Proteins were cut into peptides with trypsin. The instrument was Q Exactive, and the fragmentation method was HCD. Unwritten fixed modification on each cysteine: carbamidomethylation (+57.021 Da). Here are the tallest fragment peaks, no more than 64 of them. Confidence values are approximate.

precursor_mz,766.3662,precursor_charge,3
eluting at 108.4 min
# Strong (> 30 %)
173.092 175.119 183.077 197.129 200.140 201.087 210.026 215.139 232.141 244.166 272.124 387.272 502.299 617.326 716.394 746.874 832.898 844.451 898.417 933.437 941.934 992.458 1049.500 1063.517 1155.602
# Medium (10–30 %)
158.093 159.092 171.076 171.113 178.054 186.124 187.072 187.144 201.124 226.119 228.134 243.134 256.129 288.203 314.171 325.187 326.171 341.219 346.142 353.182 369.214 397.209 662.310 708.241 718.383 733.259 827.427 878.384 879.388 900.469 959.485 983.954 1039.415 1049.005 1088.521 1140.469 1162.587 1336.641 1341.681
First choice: EALTSMGDRFTEDQVDDVLR
Probability correct: 0.99
Modifications: none | Elemental formula: C95H153N27O37S | Calculated mass: 2296.0641 Da | Error: +5.5 ppm | Matched intensity: 61% | Backbone bonds with an ion: 16 of 19 | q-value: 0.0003 | Neutral mass: 2296.077 Da | Order not shown by the fragments: E1-A2, G7-D8, F10-T11
Identified fragments:
* 941.93 = y16(2+)
* 201.09 = b2
* 175.12 = y1
* 992.46 = y17(2+)
* 173.09 = a2
* 387.27 = y3
* 502.30 = y4
* 832.90 = y14(2+)
* 844.45 = y7
* 898.42 = y15(2+)
* 183.08 = b2-H2O
* 617.33 = y5
* 746.87 = y12(2+)
* 200.14 = internal QV-CO
* 215.14 = internal LT
* 1049.50 = y18(2+)+i
* 197.13 = internal LT-H2O
* 716.39 = y6
* 827.43 = y7-NH3
* 959.49 = y8
* 187.14 = internal LT-CO
* 228.13 = internal QV
* 397.21 = b4-H2O
* 1049.01 = y18(2+)
* 983.95 = y17-NH3(2+)
* 158.09 = y1-NH3
* 1088.52 = y9
* 1336.64 = y11
* 288.20 = y2
* 314.17 = b3